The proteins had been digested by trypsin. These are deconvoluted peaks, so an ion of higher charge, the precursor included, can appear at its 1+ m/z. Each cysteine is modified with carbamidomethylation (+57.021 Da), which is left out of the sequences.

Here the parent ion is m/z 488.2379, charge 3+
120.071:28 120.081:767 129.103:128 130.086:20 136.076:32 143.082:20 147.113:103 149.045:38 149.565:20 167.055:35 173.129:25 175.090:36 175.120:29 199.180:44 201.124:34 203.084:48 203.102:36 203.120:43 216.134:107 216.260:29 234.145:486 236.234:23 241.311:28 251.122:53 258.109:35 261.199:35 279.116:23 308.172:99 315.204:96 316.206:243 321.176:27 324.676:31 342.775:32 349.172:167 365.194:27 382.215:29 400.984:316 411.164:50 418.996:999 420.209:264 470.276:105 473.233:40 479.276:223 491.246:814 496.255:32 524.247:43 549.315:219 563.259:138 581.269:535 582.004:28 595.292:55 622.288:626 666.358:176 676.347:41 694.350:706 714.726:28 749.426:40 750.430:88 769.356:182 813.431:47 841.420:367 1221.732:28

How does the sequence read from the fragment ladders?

Precursor (3+) at m/z 488.2379: neutral mass 1461.692 Da.

Reading the y ions from the C-terminus, with water plus a proton (19.018) as the start:
y1 147.113: +128.095 = K
y2 234.145: +87.032 = S
y3 349.172: +115.027 = D
y4 420.209: +71.037 = A
y5 491.246: +71.037 = A
y6 622.288: +131.042 = M
y7 769.356: +147.068 = F
Step from the last y ion to MH+: 693.34 = a gap, left open

b ions: N-terminus first, starting mass one proton (1.007):
b 308.172: +307.165 = a gap, left open
b 365.194: +57.022 = G
b 581.269: +216.075 = possibly D + T, or E + S
b 694.350: +113.081 = L/I
b 841.420: +147.070 = F

From these steps alone: {307.165}G{216.075}LFMAADSK. L is written for L/I.

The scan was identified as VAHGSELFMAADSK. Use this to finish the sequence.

Gap 307.165 -> VAH (307.164)
Gap 216.075 -> SE (216.075)
Peptide mass: 1461.692 Da (calculated).

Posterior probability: 99%
Fragment annotation: 120.081 (imm F) | 129.103 (y1-H2O) | 130.086 (y1-NH3) | 143.082 (AA internal) | 147.113 (y1) | 175.090 (y3++) | 203.084 (MA internal) | 216.134 (y2-H2O) | 234.145 (y2) | 251.122 (FM-CO internal) | 258.109 (AAD internal) | 279.116 (FM internal) | 308.172 (b3) | 349.172 (y3) | 365.194 (b4) | 411.164 (HGSE internal) | 420.209 (y4) | 473.233 (y5-H2O) | 491.246 (y5) | 563.259 (b6-H2O) | 581.269 (b6) | 622.288 (y6) | 666.358 (a7) | 676.347 (b7-H2O) | 694.350 (b7) | 769.356 (y7) | 813.431 (a8) | 841.420 (b8)